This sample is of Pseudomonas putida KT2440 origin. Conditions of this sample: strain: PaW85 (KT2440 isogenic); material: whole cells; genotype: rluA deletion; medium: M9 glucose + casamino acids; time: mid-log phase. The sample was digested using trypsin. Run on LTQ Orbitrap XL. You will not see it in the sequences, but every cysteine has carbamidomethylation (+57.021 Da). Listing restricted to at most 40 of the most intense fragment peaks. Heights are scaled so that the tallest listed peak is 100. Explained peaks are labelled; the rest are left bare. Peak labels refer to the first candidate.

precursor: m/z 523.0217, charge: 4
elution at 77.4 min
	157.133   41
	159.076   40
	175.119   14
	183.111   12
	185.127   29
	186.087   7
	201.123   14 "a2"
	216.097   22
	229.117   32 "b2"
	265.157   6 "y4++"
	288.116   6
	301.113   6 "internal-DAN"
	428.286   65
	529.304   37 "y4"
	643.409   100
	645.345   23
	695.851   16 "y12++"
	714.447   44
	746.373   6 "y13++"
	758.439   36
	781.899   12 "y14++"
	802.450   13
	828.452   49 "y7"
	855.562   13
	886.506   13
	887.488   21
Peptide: IDANIATPDHNVPTTPERK (0.90)
Modifications: none
Elemental formula: C89H145N27O31
Monoisotopic mass: 2088.0600 Da
Error: -1.1 ppm
Explained intensity: 26%
Order not shown by the fragments: I1-D2, A3-I5, P8-V12, P13-T15, P16-K19